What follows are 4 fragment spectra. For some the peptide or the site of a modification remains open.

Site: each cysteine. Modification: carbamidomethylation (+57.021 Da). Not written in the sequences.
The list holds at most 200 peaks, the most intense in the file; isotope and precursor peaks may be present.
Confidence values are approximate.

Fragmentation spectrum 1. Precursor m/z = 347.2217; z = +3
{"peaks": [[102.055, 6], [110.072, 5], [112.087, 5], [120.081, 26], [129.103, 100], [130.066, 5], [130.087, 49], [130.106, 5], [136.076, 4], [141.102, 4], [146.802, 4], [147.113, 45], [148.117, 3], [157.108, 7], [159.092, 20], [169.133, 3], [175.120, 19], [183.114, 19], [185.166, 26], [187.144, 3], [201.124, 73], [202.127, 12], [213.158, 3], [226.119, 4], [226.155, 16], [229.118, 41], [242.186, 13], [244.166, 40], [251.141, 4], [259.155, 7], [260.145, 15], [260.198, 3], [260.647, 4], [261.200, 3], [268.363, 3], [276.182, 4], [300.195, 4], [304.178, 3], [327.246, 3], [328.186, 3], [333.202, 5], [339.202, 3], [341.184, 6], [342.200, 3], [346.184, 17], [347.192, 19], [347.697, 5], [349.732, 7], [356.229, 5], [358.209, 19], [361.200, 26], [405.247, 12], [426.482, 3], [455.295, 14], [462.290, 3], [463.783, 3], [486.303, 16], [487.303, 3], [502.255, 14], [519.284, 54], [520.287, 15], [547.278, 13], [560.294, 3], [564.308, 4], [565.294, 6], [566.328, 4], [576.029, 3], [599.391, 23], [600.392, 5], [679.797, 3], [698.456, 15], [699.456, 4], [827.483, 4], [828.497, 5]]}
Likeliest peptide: LVEVLKNPK
Certainty: 99%
Matched peaks:
immonium E 102.055
y1-H2O 129.103
y1-NH3 130.087
y1-H2O 13C 130.106
y1 147.113
y1 13C 148.117
a2 185.166
b2 213.158
y2-H2O 226.155
y2 244.166
y5++ 300.195
VEV internal 328.186
y3-NH3 341.184
b3 342.200
y6++ 349.732
LKN internal 356.229
y3 358.209
y7-H2O++ 405.247
VLKN internal 455.295
y8++ 463.783
y4 486.303
y4 13C 487.303
y5 599.391
y5 13C 600.392
y6 698.456
y6 13C 699.456
y7 827.483

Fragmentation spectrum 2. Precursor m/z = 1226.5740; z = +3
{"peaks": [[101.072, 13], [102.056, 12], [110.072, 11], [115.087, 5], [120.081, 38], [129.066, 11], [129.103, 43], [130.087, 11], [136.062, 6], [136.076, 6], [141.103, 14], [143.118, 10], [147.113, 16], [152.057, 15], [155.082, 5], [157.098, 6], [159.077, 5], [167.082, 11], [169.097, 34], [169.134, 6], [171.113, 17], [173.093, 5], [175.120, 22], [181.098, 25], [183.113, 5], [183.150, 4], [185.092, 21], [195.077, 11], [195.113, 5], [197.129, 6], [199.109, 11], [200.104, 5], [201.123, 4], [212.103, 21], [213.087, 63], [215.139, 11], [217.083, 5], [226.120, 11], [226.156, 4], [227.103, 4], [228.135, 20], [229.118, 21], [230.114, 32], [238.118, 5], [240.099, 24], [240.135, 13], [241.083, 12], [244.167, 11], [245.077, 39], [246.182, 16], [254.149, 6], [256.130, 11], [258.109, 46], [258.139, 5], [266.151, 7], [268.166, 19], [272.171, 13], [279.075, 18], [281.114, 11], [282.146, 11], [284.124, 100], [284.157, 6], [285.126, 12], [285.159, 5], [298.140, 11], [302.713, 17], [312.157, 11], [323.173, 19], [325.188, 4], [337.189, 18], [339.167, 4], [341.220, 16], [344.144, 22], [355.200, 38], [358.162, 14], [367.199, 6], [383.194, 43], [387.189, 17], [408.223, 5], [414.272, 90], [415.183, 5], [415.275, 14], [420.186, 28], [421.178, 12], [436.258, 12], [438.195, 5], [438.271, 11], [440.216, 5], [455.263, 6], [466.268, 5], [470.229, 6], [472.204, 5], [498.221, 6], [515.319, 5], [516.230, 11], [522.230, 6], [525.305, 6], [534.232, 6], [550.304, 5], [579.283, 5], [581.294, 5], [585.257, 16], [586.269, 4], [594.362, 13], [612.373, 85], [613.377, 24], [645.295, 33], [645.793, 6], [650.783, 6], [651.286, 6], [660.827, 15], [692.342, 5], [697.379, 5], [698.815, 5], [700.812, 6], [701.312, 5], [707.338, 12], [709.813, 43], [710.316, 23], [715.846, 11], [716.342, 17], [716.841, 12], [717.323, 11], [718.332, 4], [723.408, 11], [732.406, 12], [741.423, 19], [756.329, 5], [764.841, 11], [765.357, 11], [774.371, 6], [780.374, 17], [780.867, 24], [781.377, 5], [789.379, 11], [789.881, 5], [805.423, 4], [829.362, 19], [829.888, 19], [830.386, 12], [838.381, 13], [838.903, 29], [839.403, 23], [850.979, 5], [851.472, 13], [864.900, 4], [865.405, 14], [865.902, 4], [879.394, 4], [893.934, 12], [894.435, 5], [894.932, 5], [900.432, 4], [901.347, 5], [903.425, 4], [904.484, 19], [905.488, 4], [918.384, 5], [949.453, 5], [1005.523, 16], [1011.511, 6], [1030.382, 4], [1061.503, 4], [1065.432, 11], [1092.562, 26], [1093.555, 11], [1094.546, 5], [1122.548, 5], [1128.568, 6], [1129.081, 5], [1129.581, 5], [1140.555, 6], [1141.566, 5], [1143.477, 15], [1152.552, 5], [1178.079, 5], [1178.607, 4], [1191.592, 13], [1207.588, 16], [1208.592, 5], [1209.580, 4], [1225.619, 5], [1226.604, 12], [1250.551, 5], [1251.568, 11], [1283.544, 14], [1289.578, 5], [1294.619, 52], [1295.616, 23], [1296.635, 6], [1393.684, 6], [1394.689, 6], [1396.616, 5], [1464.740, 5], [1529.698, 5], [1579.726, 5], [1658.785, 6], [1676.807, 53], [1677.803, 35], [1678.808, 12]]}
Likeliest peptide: QEPT[+79.9663]PERELGTIDEVAGVPDAVSDSTYEPTPAVK
Certainty: 85%
Other contenders: another sequence or form (15%)
Matched peaks:
a1 101.072
immonium E 102.056
y1-H2O 129.103
y1-NH3 130.087
immonium Y 136.076
y1 147.113
VAG internal 228.135
a2 230.114
b2-H2O 240.099
b2-NH3 241.083
y2 246.182
GVP internal 254.149
b2 258.109
PAV internal 268.166
PDA internal 284.124
PDA internal 13C 285.126
VPD internal 312.157
AGVP internal 325.188
DEV internal 344.144
IDE internal 358.162
PTPA internal 367.199
VPDA internal 383.194
GTID internal 387.189
y4 414.272
DEVA internal 415.183
y4 13C 415.275
b4-H3PO4 438.195
PTPAV internal 466.268
PDAVS internal 470.229
y5 515.319
PDAVSD internal 585.257
y6-H2O 594.362
y6 612.373
y6 13C 613.377
b11-H2O++ 650.783
b11-H2O++ 13C 651.286
y7-H2O 723.408
y7 741.423
b13-H2O++ 764.841
b14-H3PO4++ 789.379
b14-H3PO4++ 13C 789.881
b14-H2O++ 829.362
y16++ 838.903
y16++ 13C 839.403
b15-NH3++ 879.394
b7-NH3 901.347
y8 904.484
y8 13C 905.488
y9 1005.523
b8-NH3 1030.382
y10 1092.562
b9-NH3 1143.477
y11 1207.588
y11 13C 1208.592
y12 1294.619
y12 13C 1295.616
y13 1393.684
y13 13C 1394.689
y16-H2O 1658.785
y16 1676.807
y16 13C 1677.803
y16 13C2 1678.808

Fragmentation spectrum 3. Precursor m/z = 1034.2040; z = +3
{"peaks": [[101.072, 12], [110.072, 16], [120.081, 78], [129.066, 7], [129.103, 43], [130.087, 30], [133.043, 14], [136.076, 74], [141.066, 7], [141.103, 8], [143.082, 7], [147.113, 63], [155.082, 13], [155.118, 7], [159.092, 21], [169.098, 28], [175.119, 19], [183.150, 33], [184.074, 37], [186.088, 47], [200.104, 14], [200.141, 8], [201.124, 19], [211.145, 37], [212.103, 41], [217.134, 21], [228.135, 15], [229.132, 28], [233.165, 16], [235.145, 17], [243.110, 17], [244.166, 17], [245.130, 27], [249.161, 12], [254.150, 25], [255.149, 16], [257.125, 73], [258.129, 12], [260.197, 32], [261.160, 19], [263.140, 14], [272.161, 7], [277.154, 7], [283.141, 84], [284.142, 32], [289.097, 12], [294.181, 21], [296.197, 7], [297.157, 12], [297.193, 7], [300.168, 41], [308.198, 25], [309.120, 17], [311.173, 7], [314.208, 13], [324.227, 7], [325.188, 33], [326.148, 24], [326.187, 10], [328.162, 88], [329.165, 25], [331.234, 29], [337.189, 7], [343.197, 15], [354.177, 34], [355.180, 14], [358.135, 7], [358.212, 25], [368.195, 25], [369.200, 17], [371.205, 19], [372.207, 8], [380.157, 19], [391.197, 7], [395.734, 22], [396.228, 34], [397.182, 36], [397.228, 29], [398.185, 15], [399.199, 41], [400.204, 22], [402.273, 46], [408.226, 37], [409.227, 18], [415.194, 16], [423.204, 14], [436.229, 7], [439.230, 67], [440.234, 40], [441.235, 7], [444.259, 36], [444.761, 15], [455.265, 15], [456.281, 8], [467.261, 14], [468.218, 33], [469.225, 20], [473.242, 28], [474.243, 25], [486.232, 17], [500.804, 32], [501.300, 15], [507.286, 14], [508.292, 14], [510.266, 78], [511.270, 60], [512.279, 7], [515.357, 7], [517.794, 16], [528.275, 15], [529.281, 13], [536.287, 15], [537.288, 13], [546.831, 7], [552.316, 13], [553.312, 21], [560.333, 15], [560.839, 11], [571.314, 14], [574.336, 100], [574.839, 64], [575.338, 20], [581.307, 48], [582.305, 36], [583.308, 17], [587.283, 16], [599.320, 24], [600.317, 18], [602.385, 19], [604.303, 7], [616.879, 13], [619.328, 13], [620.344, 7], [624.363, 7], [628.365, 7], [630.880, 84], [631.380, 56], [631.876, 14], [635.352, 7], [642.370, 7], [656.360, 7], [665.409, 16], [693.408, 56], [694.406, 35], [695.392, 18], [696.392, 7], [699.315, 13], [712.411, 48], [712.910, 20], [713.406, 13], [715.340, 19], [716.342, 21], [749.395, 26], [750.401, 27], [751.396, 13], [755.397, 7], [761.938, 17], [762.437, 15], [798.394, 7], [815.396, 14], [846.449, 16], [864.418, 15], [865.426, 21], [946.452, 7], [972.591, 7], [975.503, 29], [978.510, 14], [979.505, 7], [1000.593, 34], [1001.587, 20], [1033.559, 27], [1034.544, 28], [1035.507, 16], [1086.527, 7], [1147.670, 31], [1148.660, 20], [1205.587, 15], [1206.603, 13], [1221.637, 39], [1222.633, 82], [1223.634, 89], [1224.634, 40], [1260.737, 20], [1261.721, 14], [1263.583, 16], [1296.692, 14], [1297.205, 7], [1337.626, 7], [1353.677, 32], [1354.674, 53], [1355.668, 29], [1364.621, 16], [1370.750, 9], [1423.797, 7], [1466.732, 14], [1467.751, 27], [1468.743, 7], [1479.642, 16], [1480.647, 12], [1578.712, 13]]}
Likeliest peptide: LSRPAPAPPIFLYVVDTCQEEDSLAALK
Certainty: 99%
Matched peaks:
immonium Q 101.072
immonium F 120.081
y1-H2O 129.103
y1-NH3 130.087
immonium C(cam) 133.043
immonium Y 136.076
y1 147.113
b2 201.124
SLA-H2O internal 254.150
y2 260.197
SLA internal 272.161
PPI internal 308.198
y3-NH3 314.208
y3 331.234
PAPA internal 337.189
SLAA internal 343.197
PIF internal 358.212
b8++ 395.734
y4 402.273
b9++ 444.259
b9++ 13C 444.761
PPIF internal 455.265
b10++ 500.804
y5 515.357
b11++ 574.336
b11++ 13C 574.839
b11++ 13C2 575.338
y6 602.385
b12++ 630.880
b12++ 13C 631.380
b12++ 13C2 631.876
a7 665.409
b7 693.408
b7 13C 694.406
b13++ 712.411
b13++ 13C 712.910
b13++ 13C2 713.406
b14++ 761.938
b14++ 13C 762.437
y8 846.449
y9 975.503
b10 1000.593
y10-NH3 1086.527
b11 1147.670
b12 1260.737
y11 1263.583
y12 1364.621
b13 1423.797
y13 1479.642
y13 13C 1480.647
y14 1578.712

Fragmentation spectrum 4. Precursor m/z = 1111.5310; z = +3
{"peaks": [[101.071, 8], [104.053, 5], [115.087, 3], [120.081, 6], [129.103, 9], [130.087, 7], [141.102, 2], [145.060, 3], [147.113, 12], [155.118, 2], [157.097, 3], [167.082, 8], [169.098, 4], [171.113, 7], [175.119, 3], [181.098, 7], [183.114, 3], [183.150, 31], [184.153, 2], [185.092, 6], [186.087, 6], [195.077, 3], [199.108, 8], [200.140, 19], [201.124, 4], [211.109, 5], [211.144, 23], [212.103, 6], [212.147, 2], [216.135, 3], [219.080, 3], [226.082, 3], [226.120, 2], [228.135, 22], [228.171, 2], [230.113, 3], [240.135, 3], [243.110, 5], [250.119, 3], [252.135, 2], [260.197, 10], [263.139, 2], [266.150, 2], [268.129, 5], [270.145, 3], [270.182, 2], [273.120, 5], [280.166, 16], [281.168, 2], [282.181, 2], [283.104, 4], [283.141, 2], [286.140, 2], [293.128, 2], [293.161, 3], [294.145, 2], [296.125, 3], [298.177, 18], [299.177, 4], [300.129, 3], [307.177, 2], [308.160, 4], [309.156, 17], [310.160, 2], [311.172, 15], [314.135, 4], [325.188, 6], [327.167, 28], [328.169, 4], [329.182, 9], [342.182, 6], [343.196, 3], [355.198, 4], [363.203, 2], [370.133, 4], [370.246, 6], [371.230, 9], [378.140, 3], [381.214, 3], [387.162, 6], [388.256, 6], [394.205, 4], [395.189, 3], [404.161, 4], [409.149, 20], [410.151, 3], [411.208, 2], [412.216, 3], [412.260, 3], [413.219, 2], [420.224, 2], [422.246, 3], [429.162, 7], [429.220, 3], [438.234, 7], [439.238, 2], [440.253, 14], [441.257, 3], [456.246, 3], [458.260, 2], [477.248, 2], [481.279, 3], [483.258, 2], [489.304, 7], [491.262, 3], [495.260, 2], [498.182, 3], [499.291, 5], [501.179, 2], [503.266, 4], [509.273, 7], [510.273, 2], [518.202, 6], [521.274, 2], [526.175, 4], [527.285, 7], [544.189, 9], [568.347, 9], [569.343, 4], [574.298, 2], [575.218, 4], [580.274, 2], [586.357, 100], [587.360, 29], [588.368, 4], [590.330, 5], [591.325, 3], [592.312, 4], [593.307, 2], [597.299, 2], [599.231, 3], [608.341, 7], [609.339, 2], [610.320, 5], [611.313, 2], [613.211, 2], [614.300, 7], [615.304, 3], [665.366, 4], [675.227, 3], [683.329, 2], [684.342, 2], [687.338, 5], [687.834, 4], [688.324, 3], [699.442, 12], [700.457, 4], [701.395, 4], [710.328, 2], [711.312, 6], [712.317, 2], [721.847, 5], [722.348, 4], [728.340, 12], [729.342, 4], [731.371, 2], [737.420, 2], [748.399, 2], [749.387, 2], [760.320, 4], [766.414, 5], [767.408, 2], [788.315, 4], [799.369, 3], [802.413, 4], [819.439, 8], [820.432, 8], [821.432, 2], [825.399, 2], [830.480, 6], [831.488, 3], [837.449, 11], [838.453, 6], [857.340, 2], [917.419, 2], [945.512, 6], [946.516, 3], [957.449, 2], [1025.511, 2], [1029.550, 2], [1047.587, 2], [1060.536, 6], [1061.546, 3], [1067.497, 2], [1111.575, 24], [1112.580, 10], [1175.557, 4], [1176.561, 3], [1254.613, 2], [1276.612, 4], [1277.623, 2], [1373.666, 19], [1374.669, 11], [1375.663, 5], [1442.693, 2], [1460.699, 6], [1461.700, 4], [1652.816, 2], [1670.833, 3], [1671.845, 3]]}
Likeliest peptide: NIT[+79.9663]PSLGTAPIMSGQNPLSPTDDDMLPTQLK
Certainty: 75%
Other contenders: NITPS[+79.9663]LGTAPIMSGQNPLSPTDDDMLPTQLK (10%)
The fragments leave the site open.
Matched peaks for the first candidate:
immonium Q 101.071
immonium M 104.053
y1-H2O 129.103
y1-NH3 130.087
AP-CO internal 141.102
SG internal 145.060
y1 147.113
PS-CO internal 157.097
PS-H2O internal 167.082
AP internal 169.098
LG internal 171.113
PT-H2O internal 181.098
SL-H2O internal 183.114
PI-CO internal 183.150
PI-CO internal 13C 184.153
PS internal 185.092
GQ internal 186.087
PT internal 199.108
a2 200.140
SL internal 201.124
b2-NH3 211.109
PI internal 211.144
NP internal 212.103
PI internal 13C 212.147
MS internal 219.080
b2 228.135
TQ internal 230.113
QN internal 243.110
TAP-H2O internal 252.135
y2 260.197
SPT-H2O internal 268.129
TAP internal 270.145
SGQ internal 273.120
PSL-H2O internal 280.166
PSL-H2O internal 13C 281.168
API internal 282.181
SPT internal 286.140
PTD-H2O internal 296.125
PSL internal 298.177
PSL internal 13C 299.177
GQN internal 300.129
PTQ-H2O internal 309.156
PTQ-H2O internal 13C 310.160
b3-H3PO4 311.172
PTD internal 314.135
NPL internal 325.188
PTQ internal 327.167
PTQ internal 13C 328.169
TQL internal 343.196
PSLG internal 355.198
y3-H2O 370.246
y3-NH3 371.230
SGQN internal 387.162
y3 388.256
MSGQ internal 404.161
b3 409.149
b3 13C 410.151
APIM internal 413.219
PTDD internal 429.162
PIMS internal 429.220
LPTQ internal 440.253
LPTQ internal 13C 441.257
PSLGT internal 456.246
y4 489.304
b5-H3PO4 495.260
PSLGTA internal 527.285
PTDDD internal 544.189
y5-H2O 568.347
b5-H2O 575.218
y5 586.357
y5 13C 587.360
y5 13C2 588.368
b6-H3PO4 608.341
b6-H3PO4 13C 609.339
PIMSGQ internal 614.300
PIMSGQ internal 13C 615.304
b7-H3PO4 665.366
PTDDDM internal 675.227
y12++ 687.338
y12++ 13C 687.834
y6 699.442
y13-H2O++ 721.847
y13-H2O++ 13C 722.348
b8-H3PO4 766.414
y7 830.480
y7 13C 831.488
b9-H3PO4 837.449
b9-H3PO4 13C 838.453
b9-H2O 917.419
y8 945.512
y8 13C 946.516
b11-H3PO4 1047.587
y9 1060.536
y9 13C 1061.546
y10 1175.557
y10 13C 1176.561
b12 1276.612
b12 13C 1277.623
y12 1373.666
y12 13C 1374.669
y12 13C2 1375.663
y13-H2O 1442.693
y13 1460.699
y13 13C 1461.700
y15-H2O 1652.816
y15 1670.833
y15 13C 1671.845

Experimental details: The material is from Neurospora crassa. Protease: trypsin. Instrument: Q Exactive.